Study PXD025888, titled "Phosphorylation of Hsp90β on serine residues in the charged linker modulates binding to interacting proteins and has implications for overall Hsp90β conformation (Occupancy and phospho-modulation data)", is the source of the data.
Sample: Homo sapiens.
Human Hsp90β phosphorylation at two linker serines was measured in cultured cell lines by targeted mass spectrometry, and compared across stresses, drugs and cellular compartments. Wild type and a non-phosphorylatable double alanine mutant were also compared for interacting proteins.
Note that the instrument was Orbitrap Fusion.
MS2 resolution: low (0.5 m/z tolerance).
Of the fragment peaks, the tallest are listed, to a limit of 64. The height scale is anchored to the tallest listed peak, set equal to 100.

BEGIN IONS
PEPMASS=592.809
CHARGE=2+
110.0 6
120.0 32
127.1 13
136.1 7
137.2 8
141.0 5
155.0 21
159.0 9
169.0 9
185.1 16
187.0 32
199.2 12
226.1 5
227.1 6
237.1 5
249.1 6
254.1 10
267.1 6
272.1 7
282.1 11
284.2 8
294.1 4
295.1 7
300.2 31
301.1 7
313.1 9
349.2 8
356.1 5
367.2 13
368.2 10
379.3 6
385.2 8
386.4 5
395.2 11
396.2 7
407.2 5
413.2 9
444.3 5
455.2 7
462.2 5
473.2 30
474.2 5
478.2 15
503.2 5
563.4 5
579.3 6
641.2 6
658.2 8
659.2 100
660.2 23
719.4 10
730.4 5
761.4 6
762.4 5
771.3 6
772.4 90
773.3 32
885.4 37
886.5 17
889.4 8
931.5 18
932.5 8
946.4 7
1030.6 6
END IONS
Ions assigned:
- 185.1: y1
- 313.1: y2
- 473.2: y3
- 659.2: y4
- 772.4: y5
- 885.4: y6
- 187.0: b2
- 300.2: b3
- 413.2: b4
- 295.1: y2-H2O
- 455.2: y3-H2O
- 641.2: y4-H2O
- 169.0: b2-H2O
- 282.1: b3-H2O
- 395.2: b4-H2O
- 272.1: a3
- 385.2: a4
- 474.2: y3 13C
- 660.2: y4 13C
- 773.3: y5 13C
- 886.5: y6 13C
Putative peptide: EGLLLWC[+57.0215]QR[+10.0083]
Match confidence: 99%
Mods: carbamidomethylation on C7 and a heavy SILAC label on R9; Chemical formula: C46[13C]6H83N11[15N]4O14S; Theoretical neutral mass: 1183.6047 Da; Matched intensity: 58%; Cleavages seen: 7 of 8; Observed mass: 1183.603 Da; Stretches of unproven order: E1-G2